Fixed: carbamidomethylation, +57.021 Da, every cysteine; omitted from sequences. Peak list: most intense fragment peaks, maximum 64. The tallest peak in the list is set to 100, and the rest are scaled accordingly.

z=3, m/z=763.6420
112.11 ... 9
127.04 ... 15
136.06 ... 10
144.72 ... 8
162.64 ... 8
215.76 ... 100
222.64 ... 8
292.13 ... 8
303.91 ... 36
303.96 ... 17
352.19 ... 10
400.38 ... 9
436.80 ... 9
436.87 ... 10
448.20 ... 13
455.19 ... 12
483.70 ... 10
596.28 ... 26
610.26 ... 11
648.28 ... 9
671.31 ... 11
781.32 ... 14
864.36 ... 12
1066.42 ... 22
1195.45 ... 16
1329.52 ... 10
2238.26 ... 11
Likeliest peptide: HQSEQGNQGQESDSEAEGEDK
Reliability: strong
Monoisotopic mass: 2287.9061 Da; Cleavages seen: 9 of 20; Protein match: SPARC-like protein 1 (Sparcl1, P70663); Location: 259-279; Order not shown by the fragments: H1-Q5, G6-N7, S12-D13, S14-E15, A16-E17, G18-K21
Fragment annotation: {"y4": 448.20, "b8 2+": 455.19, "b9 2+": 483.70, "b5": 610.26, "y6": 648.28, "b7": 781.32, "y8": 864.36, "y10": 1066.42, "y11": 1195.45}

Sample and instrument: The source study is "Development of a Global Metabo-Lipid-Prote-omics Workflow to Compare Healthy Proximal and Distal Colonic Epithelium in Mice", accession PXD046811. The sample material stems from Mus musculus. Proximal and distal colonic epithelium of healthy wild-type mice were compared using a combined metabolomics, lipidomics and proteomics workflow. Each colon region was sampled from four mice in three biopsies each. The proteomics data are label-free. Sample conditions: genotype: wild type; health: healthy. Proteins were cut into peptides with trypsin. Instrument: Q Exactive HF-X (fragmentation by HCD).